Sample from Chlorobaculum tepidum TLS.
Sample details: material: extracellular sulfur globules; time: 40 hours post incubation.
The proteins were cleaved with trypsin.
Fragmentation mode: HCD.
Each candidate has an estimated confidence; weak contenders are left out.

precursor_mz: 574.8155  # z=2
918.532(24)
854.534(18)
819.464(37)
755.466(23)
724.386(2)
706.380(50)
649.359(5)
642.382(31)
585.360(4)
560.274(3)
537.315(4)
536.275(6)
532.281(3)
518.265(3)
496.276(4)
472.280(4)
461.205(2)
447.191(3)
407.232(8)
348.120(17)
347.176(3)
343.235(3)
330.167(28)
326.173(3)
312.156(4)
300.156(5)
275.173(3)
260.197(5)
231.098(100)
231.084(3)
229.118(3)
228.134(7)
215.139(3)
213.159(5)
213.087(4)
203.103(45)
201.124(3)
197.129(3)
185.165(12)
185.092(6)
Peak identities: y2 +LK = 260.197; y3 +M[Oxidation] = 407.232; y4 +E = 536.275; y5 +L = 649.359; y6 +G = 706.380; y7 +L = 819.464; y8 +V = 918.532; b2 +TE = 231.098; b3 +V = 330.167; y3-CH4SO = 343.235; y4-CH4SO = 472.280; y4-H2O = 518.265; y5-CH4SO = 585.360; y6-CH4SO = 642.382; y7-CH4SO = 755.466; y8-CH4SO = 854.534; b2-H2O = 213.087; b3-H2O = 312.156; b7-H2O = 724.386; a2 = 203.103; int. VL-CO = 185.165; int. EV-CO = 201.124; int. VL = 213.159; int. EV = 229.118; int. GLE = 300.156; int. GLEM[Oxidation] = 447.191
Assignment: TEVLGLEM[Oxidation]LK
Assignment confidence: confident, 99%
Modified residues: oxidation on M8; Monoisotopic mass: 1147.6159 Da; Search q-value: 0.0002; Source protein: arsenite-transporting ATPase (CT0116, Q8KG52); Location: 289-298; Organism: Chlorobaculum tepidum; Neutral mass: 1147.616 Da